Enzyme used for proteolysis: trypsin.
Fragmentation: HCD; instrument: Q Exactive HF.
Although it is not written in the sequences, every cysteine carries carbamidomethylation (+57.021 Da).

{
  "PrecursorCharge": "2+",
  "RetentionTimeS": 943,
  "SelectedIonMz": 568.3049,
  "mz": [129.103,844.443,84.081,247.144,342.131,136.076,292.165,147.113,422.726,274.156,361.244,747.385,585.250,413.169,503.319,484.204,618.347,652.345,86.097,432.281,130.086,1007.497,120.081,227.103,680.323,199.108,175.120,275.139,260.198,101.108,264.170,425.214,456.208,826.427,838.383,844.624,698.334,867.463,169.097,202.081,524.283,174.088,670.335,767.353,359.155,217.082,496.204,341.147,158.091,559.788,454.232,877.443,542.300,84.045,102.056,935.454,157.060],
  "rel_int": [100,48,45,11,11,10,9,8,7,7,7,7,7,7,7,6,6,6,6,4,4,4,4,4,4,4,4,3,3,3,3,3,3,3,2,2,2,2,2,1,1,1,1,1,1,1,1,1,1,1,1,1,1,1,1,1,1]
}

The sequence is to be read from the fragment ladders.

Precursor record: m/z 568.3049 | charge 2+ | neutral mass 1134.595 Da.

The y ions, taken from the C-terminus, build up from water plus a proton (19.018):
y1 147.113: +128.095 = K
y2 260.198: +113.085 = L/I
y3 361.244: +101.046 = T
y4 432.281: +71.037 = A
y5 503.319: +71.038 = A
y6 618.347: +115.028 = D
y7 747.385: +129.038 = E
y8 844.443: +97.058 = P
y9 1007.497: +163.054 = Y
From the last y ion up to MH+: 128.11 = K

The matched peptide reads KYPEDAATLK and has a calculated mass of 1134.592 Da. The ladders do not distinguish L from I.

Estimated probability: 0.99
Peak assignments:
84.045	imm(E-H2O)
84.081	imm(K-NH3)
86.097	imm(L/I)
101.108	a1
102.056	imm(E)
129.103	y1-H2O
130.086	y1-NH3
136.076	imm(Y)
147.113	y1
260.198	y2
264.170	a2
274.156	b2-H2O
275.139	b2-NH3
292.165	b2
342.131	int. PED
359.155	int. DAAT
361.244	y3
413.169	int. PEDA
422.726	y8(2+)
432.281	y4
484.204	int. PEDAA
503.319	y5
559.788	parent-NH3(2+)
585.250	int. PEDAAT
618.347	y6
747.385	y7
826.427	y8-H2O
844.443	y8
1007.497	y9